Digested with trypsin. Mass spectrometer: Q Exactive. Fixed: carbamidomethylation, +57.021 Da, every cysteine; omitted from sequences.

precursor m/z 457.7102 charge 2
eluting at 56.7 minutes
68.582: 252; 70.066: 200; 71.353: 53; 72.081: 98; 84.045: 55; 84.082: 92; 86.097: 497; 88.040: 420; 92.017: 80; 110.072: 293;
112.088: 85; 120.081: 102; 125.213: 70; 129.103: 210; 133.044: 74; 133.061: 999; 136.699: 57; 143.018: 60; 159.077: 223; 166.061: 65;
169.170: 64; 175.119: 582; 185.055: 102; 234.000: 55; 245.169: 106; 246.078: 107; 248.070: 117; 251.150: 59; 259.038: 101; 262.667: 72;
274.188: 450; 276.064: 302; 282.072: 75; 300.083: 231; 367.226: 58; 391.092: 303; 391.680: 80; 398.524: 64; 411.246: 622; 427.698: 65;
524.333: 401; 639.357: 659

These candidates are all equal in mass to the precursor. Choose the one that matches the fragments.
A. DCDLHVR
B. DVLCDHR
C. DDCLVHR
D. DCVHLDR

Best fit: A

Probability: 98%
Peak annotations: 175.119 is y1 +R; 274.188 is y2 +V; 411.246 is y3 +H; 524.333 is y4 +L; 262.667 is y4^2; 639.357 is y5 +D; 276.064 is b2 +DC; 391.092 is b3 +D; 391.680 is y6-17^2; 88.040 is a1; 248.070 is a2; 251.150 is LH internal; 72.081 is imm V; 86.097 is imm L/I; 110.072 is imm H; 112.088 is imm R-17; 133.044 is imm C(cam)